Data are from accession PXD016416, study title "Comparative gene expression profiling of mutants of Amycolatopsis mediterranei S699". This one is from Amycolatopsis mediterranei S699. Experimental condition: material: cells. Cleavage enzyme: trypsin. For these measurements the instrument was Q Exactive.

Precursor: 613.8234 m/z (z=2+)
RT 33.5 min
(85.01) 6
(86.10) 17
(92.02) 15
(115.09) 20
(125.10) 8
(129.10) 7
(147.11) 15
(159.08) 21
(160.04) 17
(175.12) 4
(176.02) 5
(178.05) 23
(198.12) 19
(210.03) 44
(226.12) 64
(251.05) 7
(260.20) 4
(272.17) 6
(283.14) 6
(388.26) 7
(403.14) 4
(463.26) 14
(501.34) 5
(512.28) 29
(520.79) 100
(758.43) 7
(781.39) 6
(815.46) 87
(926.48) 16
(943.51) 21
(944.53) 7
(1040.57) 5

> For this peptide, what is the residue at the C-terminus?
Lysine, symbol K.

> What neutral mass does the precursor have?
1225.632 Da. Working: subtract the proton mass 1.00728 from the m/z, then multiply by 2.

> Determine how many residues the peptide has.
The peptide has 13 residues.

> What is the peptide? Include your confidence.
DAPQGGAELGAIK
P(correct): 99%
Other candidates: none found

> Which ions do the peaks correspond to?
86.10: L/I immonium
129.10: y1-H2O
147.11: y1
159.08: a2
198.12: int(PQ-CO)
226.12: int(PQ)
260.20: y2
283.14: int(PQG)
388.26: y4
463.26: y10-H2O 2+
501.34: y5
512.28: y11-NH3 2+
520.79: y11 2+
758.43: y8
815.46: y9
926.48: y10-NH3
943.51: y10
1040.57: y11